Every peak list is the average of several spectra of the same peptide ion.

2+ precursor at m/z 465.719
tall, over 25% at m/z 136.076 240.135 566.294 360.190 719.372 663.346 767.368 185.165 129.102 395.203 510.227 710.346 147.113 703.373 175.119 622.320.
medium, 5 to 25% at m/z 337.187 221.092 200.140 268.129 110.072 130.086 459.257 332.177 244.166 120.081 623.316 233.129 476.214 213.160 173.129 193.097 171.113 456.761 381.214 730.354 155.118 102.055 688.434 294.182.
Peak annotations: 175.119 [y(1)+]; 395.203 [y(3)+]; 510.227 [y(4)+]; 623.316 [y(5)+]; 710.346 [y(6)+]; 767.368 [y(7)+]; 221.092 [b(2)+]; 193.097 [a(2)+]; 136.076 [immonium Y]
Putative peptide: YGSIDYGR
Confidence: 99%
Modifications: none
Formula: C41H59N11O14
Theoretical neutral mass: 929.4243 Da
Bonds covered: 6 of 7
Protein: Putative outer membrane porin protein NmpC (nmpC, P21420)
Stretches of unproven order: Y6-G7

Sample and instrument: organism=Escherichia coli. The experiment used HCD for fragmentation.